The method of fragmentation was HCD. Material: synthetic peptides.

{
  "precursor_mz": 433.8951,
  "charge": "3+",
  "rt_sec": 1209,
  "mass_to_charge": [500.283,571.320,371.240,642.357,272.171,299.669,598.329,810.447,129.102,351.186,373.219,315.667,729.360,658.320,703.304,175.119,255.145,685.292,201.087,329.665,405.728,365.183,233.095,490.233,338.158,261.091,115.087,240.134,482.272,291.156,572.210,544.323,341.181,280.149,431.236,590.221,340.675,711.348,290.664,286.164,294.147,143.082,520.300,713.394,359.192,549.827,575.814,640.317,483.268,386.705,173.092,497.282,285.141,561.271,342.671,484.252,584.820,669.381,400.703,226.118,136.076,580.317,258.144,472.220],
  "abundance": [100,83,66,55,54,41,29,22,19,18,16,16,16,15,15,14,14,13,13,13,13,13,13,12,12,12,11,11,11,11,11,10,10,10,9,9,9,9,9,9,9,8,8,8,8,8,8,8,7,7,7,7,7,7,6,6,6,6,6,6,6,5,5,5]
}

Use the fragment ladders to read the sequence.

A neutral mass of 1298.663 Da follows from the precursor at m/z 433.8951 with charge 3+.

From a start of water plus a proton (19.018), the y ions read from the C-terminal end:
y1 175.119: +156.101 = R
y2 272.171: +97.052 = P
y3 371.240: +99.069 = V
y4 500.283: +129.043 = E
y5 571.320: +71.037 = A
y6 642.357: +71.037 = A
y7 713.394: +71.037 = A
y8 810.447: +97.053 = P
The gap from the last y ion to the whole peptide (MH+) is 489.22, which corresponds to a stretch that the mass alone does not identify

b series | from N-terminus | start H+ (1.007):
b2 261.091: +260.084 = a gap that may be E + M (this step gives no order)
b4 490.233: +229.142 = a gap that may be K + T (this step gives no order)
b6 658.320: +168.087 = a gap that may be A + P (this step gives no order)
b7 729.360: +71.040 = A

Result: (260.084 Da)(229.142 Da)PAAAEVPR, incomplete where a mass is shown.

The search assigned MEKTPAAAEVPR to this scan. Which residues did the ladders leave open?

ME weighs 260.083, for the gap of 260.084.
KT weighs 229.143, for the gap of 229.142.
Peptide mass: 1298.665 Da (calculated).

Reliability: 99%
Identified fragments: 115.09 is int AA-CO, 143.08 is int AA, 173.09 is int AE-CO, 175.12 is y1, 201.09 is int AE, 233.10 is a2, 240.13 is int PAA, 255.15 is y2-NH3, 258.14 is int EK, 261.09 is b2, 272.17 is y2, 285.14 is b5-H2O²⁺, 286.16 is y5²⁺, 294.15 is b5²⁺, 329.67 is b6²⁺, 341.18 is int TPAA, 359.19 is int EKT, 365.18 is b7²⁺, 371.24 is y3, 400.70 is b8²⁺, 405.73 is y8²⁺, 472.22 is b4-H2O, 482.27 is y4-H2O, 490.23 is b4, 500.28 is y4, 520.30 is y10²⁺, 571.32 is y5, 575.81 is y11-H2O²⁺, 584.82 is y11²⁺, 640.32 is b6-H2O, 642.36 is y6, 658.32 is b6, 711.35 is b7-H2O, 713.39 is y7, 729.36 is b7, 810.45 is y8